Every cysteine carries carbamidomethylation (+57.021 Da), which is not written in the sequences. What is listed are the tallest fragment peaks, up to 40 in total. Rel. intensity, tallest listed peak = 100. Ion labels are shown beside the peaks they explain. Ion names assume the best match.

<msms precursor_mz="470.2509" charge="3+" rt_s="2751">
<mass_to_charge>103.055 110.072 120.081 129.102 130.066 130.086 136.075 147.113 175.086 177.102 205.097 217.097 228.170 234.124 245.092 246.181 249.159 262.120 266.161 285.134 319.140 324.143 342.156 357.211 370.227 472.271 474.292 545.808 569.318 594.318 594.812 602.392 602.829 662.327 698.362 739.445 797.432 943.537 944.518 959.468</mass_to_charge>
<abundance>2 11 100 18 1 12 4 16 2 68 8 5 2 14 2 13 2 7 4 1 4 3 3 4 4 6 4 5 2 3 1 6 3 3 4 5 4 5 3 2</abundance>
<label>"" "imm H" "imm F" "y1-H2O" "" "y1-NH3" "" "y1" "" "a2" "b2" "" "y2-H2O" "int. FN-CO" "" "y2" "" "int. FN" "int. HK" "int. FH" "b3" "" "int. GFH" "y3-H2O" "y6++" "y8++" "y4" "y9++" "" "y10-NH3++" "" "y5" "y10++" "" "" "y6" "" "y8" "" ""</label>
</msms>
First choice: GFNFGFHKVEVK
Confidence in the match: secure, 99%
Mods: none
Error: +0.7 ppm
Bonds covered: 8 of 11
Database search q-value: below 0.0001
From protein: Voltage-dependent anion-selective channel protein 2 (DPMN_181893, A0A9D4DEK2)
Species: Dreissena polymorpha
Neutral mass: 1407.731 Da
Order not shown by the fragments: G1-F2, G5-F6, V9-E10

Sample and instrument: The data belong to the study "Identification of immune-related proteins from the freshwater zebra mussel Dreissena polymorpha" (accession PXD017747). Sample from Dreissena polymorpha. The enzyme used for digestion was trypsin. MS instrument: Q Exactive HF.